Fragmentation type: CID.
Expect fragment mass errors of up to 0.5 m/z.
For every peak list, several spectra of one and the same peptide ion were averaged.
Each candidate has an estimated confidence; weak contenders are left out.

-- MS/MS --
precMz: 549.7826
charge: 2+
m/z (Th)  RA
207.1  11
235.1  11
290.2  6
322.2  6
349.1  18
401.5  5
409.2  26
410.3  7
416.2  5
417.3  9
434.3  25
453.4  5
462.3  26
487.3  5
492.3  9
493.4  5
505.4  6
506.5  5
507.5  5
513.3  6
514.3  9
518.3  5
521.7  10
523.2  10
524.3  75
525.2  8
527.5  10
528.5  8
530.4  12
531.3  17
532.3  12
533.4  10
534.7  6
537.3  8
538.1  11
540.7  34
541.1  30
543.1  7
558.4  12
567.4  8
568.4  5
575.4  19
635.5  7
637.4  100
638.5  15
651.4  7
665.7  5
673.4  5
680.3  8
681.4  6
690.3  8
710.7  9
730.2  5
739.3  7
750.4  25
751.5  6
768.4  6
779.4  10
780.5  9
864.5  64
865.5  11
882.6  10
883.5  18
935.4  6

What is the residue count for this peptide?
9 residues.

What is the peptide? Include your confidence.
YANLLDSFR
Match confidence: high
Lower-ranked matches: none in contention

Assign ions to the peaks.
a2 207.1
b2 235.1
y2 322.2
b3 349.1
y3 409.2
y3 isotope 410.3
a4 434.3
b4 462.3
y4 524.3
y4 isotope 525.2
precursor-H2O++ 540.7
b5-NH3 558.4
b5 575.4
y5 637.4
y5 isotope 638.5
b6-NH3 673.4
b6 690.3
y6 750.4
y6 isotope 751.5
y7 864.5
y7 isotope 865.5

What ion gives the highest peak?
m/z 637.4 is identified as y5, representing the last 5 residues (LDSFR), charge 1+.